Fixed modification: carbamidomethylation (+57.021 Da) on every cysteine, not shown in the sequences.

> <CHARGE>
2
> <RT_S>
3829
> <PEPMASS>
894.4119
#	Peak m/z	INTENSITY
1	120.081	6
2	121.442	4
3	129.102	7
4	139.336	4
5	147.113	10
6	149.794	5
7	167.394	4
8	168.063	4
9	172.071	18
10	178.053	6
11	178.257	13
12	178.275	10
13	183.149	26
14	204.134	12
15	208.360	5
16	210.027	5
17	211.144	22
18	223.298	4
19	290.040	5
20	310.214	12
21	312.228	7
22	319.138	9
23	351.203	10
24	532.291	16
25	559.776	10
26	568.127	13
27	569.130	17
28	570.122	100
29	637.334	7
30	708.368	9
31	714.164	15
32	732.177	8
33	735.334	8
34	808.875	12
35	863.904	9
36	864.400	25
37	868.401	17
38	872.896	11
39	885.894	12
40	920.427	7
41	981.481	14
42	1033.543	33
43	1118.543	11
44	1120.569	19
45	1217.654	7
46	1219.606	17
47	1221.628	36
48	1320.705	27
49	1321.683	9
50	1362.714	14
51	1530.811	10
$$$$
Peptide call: [Carbamyl]-QFSYTHICAGASAFGK (very likely, 90%)
Formula: C79H114N22O24S
Error: -0.3 ppm
Matched intensity: 28%
Cleavages seen: 11 of 15
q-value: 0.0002
Organism: Mus musculus
Residues the ladder does not order: S3-Y4, G10-A13
Ions assigned: 120.081 = immonium F; 129.102 = y1-18; 147.113 = y1; 172.071 = b1; 204.134 = y2; 319.138 = b2; 351.203 = y3; 559.776 = y11^2; 637.334 = y7; 708.368 = y8; 735.334 = y14^2; 808.875 = y15^2; 868.401 = y9; 885.894 = prec-17^2; 920.427 = b7; 981.481 = y10; 1118.543 = y11; 1219.606 = y12

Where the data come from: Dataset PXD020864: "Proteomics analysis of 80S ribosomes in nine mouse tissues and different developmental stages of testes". The sample originates from Mus musculus. The sample: material: kidney; time: adult; extract: 80S ribosome (monosome) proteins. The digest was prepared with trypsin. Recorded with HCD fragmentation (instrument: Orbitrap Fusion Lumos).